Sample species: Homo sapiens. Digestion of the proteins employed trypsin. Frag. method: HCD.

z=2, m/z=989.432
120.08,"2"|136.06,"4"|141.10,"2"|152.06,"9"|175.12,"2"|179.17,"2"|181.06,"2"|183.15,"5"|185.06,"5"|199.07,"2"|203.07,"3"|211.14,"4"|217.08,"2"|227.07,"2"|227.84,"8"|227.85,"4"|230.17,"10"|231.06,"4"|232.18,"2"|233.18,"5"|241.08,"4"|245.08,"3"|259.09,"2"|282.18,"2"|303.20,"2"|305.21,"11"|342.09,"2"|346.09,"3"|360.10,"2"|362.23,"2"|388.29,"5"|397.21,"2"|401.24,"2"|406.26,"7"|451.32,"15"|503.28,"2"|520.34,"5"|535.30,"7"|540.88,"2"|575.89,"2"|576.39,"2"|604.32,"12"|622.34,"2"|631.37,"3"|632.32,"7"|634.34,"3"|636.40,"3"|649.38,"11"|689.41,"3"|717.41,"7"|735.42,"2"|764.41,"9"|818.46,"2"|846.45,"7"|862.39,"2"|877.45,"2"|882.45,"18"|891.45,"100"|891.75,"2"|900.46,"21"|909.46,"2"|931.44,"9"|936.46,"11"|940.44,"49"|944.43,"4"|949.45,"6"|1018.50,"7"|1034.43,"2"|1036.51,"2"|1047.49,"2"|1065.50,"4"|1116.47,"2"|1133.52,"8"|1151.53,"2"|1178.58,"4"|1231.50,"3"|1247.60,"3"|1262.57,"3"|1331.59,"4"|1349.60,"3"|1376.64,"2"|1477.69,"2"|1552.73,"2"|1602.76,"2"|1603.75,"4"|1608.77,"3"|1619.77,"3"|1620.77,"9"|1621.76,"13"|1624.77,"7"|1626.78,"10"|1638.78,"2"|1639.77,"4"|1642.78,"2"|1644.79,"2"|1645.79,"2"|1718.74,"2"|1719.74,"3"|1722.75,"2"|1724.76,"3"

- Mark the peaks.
  451.32: y1 +K(+304.21), 862.39: y4 +DES(+79.97), 1034.43: y6 +GD, 406.26: b1 +(+304.21)-T, 535.30: b2 +E, 944.43: b5 +S(+79.97)LE, 1116.47: b7 +GD, 1231.50: b8 +D, 520.34: y2-H3PO4, 649.38: y3-H3PO4, 764.41: y4-H3PO4, 936.46: y6-H3PO4, 1065.50: y7-H3PO4, 1178.58: y8-H3PO4, 604.32: b3-H3PO4, 717.41: b4-H3PO4, 846.45: b5-H3PO4, 1018.50: b7-H3PO4, 1133.52: b8-H3PO4, 1262.57: b9-H3PO4, 940.44: prec-H3PO4²⁺, 342.09: internal DDE-H2O, 360.10: internal DDE, 305.21: cleaved tag

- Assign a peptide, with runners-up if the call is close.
  (+304.21)-TES(+79.97)LEGDDES(+79.97)K(+304.21)
Chance of being right: 99%
Other contenders: none found

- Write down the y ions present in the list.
  y1, y4 and y6.